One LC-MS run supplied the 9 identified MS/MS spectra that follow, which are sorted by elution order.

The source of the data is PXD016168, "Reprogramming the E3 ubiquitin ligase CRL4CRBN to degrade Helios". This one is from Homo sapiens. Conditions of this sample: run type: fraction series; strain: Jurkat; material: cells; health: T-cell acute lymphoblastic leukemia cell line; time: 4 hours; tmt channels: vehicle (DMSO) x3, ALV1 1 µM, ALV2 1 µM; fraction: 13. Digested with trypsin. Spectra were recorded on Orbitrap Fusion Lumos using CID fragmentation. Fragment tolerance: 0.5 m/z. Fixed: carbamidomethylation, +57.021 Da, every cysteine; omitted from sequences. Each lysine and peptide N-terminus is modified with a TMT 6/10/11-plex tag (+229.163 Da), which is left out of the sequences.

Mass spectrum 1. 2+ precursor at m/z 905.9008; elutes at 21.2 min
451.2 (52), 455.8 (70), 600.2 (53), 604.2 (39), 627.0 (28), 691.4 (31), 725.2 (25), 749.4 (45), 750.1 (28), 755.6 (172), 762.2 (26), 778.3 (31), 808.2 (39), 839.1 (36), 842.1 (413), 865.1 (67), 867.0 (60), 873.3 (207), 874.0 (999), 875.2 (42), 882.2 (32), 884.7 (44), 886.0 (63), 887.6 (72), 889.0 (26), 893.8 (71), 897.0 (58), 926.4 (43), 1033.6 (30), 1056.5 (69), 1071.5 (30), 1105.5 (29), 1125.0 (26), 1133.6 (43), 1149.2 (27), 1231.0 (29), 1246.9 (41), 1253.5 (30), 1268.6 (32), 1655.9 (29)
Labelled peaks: y8 1033.6, b5 778.3, b7 +YD 1056.5, y6 or y12^2 755.6, p-H2O^2 897.0
First choice: AQEYGYDQSM[Oxidation]M[Oxidation]AR
Assignment confidence: 90%
Intensity explained: 11%

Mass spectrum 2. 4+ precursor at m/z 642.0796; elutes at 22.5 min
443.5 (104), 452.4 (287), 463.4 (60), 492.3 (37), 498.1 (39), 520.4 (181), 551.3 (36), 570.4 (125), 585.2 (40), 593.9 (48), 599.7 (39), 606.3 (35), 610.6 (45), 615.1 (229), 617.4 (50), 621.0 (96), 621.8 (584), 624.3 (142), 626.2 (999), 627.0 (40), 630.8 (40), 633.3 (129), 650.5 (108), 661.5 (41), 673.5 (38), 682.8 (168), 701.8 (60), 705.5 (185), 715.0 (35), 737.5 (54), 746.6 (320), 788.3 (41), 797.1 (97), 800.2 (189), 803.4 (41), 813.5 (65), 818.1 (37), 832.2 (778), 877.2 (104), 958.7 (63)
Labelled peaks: y2 +SK 463.4, y3 +G 520.4, y5 +GQ 705.5, y7^2 +PT 452.4, y12^2 746.6, y13^2 +T 797.1, y14^2 +C 877.2, y15^2 +Y 958.7, b3 +SM[Oxidation]S 551.3, b4 +V 650.5, b5 +Y 813.5, b10^2 715.0, b12^2 +PH 832.2, b14^3 +PT 621.0, b16^3 +GQ 682.8
First choice: SM[Oxidation]SVYCTPTRPHPTGQGSK
Assignment confidence: 99%
Intensity explained: 44%

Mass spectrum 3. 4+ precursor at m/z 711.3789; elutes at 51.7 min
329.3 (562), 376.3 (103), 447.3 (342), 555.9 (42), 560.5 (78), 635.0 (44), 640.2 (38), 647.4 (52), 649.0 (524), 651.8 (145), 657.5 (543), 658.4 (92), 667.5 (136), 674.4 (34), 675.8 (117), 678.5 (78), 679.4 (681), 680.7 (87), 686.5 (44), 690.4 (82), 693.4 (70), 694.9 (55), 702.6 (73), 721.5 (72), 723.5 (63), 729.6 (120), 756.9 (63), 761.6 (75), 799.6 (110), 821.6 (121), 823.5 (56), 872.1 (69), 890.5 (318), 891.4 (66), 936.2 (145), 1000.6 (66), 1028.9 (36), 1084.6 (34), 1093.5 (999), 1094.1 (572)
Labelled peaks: y1 +K 376.3, y2 +A 447.3, y3 +I 560.5, y4 +P 657.5, y4^2 329.3, y14^3 651.8, b4 674.4, b6 +SE 890.5, b9^2 +PPK 721.5, b10^2 +A 756.9, b11^2 +E 821.6, b12^2 +T 872.1, b13^2 +Q 936.2, b14^2 +E 1000.6, b16^2 +GE 1093.5, y4 13C 658.4, b6 13C 891.4
First choice: EEEGSEPPKAETQEGEPIAK
Assignment confidence: 99%
Intensity explained: 55%

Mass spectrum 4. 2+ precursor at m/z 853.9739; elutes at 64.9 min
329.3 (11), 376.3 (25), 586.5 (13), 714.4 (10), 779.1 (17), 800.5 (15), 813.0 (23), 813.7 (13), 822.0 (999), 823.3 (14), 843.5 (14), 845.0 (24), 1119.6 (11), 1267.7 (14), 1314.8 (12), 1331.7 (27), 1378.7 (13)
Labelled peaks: y1 +K 376.3, b1 +V 329.3, b4 +QEQ 714.4, b5 +E 843.5, b7 +M[Oxidation]E 1119.6, b9 +LV 1331.7, p-H2O^2 845.0
First choice: VQEQEM[Oxidation]ELVK
Assignment confidence: 90%
Intensity explained: 10%

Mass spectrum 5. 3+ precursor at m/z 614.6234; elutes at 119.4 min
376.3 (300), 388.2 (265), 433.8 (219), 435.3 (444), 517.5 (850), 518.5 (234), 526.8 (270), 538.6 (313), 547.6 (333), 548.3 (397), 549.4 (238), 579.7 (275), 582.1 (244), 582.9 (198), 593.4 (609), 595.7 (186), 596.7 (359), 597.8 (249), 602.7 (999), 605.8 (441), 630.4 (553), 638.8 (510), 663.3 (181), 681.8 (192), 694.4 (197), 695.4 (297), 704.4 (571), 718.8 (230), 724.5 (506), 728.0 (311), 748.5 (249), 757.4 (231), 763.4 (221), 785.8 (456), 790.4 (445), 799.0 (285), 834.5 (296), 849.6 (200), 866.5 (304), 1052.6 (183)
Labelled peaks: y4 388.2, y6 +IE 630.4, y7 +C 790.4, y10^2 +DTW 596.7, b5 866.5, b5^2 433.8, b6 +W 1052.6, b6^2 526.8, b8^2 +CI 663.3, b9^2 +E 728.0, b10^2 +A 763.4, b11^2 +A 799.0, b12^2 +A 834.5
First choice: M[Oxidation]LCDTWCIEAAAR
Assignment confidence: 99%
Intensity explained: 28%

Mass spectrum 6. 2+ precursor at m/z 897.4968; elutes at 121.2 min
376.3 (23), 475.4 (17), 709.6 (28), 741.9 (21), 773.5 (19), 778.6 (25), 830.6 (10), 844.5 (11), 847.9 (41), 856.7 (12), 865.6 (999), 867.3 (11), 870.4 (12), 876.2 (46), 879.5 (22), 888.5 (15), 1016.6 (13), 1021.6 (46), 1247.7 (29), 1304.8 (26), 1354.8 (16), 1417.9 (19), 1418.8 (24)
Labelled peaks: y1 +K 376.3, y2 +V 475.4, y5 +GFV 778.6, y8 +GGE 1021.6, y10 +PE 1247.7, y11 +G 1304.8, y12 +L 1417.9, y12^2 709.6, b5 773.5, b6 +G 830.6, b8 +GE 1016.6, b12 1418.8
First choice: M[Oxidation]LGPEGGEGFVVK
Assignment confidence: 90%
Intensity explained: 19%

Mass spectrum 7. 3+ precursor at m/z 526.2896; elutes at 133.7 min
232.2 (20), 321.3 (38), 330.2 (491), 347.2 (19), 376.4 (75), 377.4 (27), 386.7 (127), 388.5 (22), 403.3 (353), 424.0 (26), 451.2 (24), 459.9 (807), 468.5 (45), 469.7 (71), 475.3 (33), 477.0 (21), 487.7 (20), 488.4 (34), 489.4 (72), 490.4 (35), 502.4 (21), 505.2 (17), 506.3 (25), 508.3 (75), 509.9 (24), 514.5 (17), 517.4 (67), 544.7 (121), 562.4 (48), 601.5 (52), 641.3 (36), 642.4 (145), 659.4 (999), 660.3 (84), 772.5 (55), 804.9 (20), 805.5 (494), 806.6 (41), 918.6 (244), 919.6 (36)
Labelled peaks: y2 +GR 232.2, y3 +D 347.2, y4 +Q 475.3, y5 +S 562.4, y6 +P 659.4, y6^2 330.2, y7 +L 772.5, y7^2 386.7, y8^2 +Y 468.5, b4 642.4, b5 +Y 805.5, b5^2 403.3, b6 +L 918.6, b6^2 459.9, b7^2 +P 508.3, y6-H2O 641.3, y6 13C 660.3, b5 13C 806.6, b6 13C 919.6
First choice: DLALYLPSQDGR
Assignment confidence: 99%
Intensity explained: 83%

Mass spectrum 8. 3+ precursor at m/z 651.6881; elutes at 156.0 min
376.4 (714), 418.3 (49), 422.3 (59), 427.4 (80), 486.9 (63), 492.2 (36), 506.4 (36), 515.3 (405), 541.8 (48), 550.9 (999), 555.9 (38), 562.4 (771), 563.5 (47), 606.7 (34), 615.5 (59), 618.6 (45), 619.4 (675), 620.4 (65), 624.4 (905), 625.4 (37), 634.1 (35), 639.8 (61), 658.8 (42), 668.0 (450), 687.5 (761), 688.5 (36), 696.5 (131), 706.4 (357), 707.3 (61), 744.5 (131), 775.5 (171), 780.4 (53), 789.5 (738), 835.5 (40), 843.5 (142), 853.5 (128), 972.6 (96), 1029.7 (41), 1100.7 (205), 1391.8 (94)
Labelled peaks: y1 +K 376.4, y2 +W 562.4, y3 +G 619.4, y4 +S 706.4, y5 +F 853.5, y5^2 427.4, y8^2 +EGA 555.9, b5 744.5, b6 +V 843.5, b6^2 422.3, b7 +E 972.6, b7^2 486.9, b8 +G 1029.7, b8^2 515.3, b9 +A 1100.7, b9^2 550.9, b10^2 +F 624.4, b11^2 +S 668.0, b12 +G 1391.8, b12^2 696.5, b13^2 +W 789.5, y5-H2O 835.5, b8-H2O^2 506.4, b9-H2O^2 541.8, b10-H2O^2 615.5, b11-H2O^2 658.8, b12-H2O^2 687.5, b13-H2O^2 780.4, y2 13C 563.5, y3 13C 620.4, y4 13C 707.3
First choice: QESGIVEGAFSGWK
Assignment confidence: 99%
Intensity explained: 94%

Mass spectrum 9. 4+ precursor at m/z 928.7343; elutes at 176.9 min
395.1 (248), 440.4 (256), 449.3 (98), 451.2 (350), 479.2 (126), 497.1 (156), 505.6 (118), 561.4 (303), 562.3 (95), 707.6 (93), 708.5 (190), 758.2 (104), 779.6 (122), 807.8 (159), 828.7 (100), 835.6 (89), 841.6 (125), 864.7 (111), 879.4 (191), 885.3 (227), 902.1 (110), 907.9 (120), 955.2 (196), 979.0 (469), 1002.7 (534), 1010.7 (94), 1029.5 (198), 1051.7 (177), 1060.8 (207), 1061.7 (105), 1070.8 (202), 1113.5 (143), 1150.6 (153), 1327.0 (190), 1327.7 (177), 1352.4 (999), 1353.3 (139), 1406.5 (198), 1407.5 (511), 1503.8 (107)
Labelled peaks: y3 +GQK 561.4, y4 +F 708.5, y5 +A 779.6, y8 +PIA 1060.8, y13^2 828.7, b7^2 449.3, b8 +I 1010.7, b12^2 758.2, b15^2 +VLS 907.9, b17^2 +NE 1029.5, b22^2 1327.0, b13^2 or b20^3 807.8, y3 13C 562.3, y8 13C 1061.7
First choice: TGLGTHTIPDYEVLSNEPHETMPIAAFGQK
Assignment confidence: 90%
Intensity explained: 25%